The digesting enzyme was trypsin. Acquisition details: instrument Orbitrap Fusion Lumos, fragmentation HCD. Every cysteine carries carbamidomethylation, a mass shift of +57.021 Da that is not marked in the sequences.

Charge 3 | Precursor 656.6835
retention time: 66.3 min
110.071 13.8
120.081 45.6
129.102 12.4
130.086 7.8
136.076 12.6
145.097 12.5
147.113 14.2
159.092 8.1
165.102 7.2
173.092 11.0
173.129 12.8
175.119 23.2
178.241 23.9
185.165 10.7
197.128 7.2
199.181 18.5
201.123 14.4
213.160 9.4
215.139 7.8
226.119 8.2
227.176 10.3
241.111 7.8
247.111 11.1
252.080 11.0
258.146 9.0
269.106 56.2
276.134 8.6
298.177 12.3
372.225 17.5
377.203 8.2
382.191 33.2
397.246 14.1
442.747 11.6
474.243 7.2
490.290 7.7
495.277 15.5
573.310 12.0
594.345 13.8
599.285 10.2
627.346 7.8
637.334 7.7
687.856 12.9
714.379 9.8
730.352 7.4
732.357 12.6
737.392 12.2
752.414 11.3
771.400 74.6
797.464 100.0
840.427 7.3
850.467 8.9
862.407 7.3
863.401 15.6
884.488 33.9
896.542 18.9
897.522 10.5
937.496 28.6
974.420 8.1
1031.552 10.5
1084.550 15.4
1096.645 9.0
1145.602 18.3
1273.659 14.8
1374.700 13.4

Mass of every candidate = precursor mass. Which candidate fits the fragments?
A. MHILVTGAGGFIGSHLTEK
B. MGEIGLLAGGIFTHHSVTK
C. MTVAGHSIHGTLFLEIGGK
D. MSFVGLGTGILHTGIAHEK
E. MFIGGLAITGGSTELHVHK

(A)

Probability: 0.99
Marked peaks: [(110.071, "imm(H)"), (120.081, "imm(F)"), (129.102, "y1-H2O+"), (130.086, "y1-NH3+"), (147.113, "y1+"), (173.129, "int. VT-CO"), (185.165, "int. LV-CO"), (197.128, "int. LT-H2O"), (199.181, "int. IL-CO"), (201.123, "int. VT"), (213.160, "int. LV"), (215.139, "int. LT"), (227.176, "int. IL"), (241.111, "a2+"), (258.146, "y2-H2O+"), (269.106, "b2+"), (377.203, "y3+"), (382.191, "b3+"), (442.747, "y8++"), (490.290, "y4+"), (495.277, "b4+"), (573.310, "y11++"), (594.345, "b5+"), (627.346, "y5+"), (637.334, "y13++"), (687.856, "y14++"), (714.379, "y6+"), (737.392, "y15++"), (752.414, "b7+"), (771.400, "y7+"), (850.467, "y17++"), (884.488, "y8+"), (937.496, "b10+"), (1031.552, "y9+"), (1084.550, "b11+"), (1145.602, "y11+"), (1273.659, "y13+"), (1374.700, "y14+")]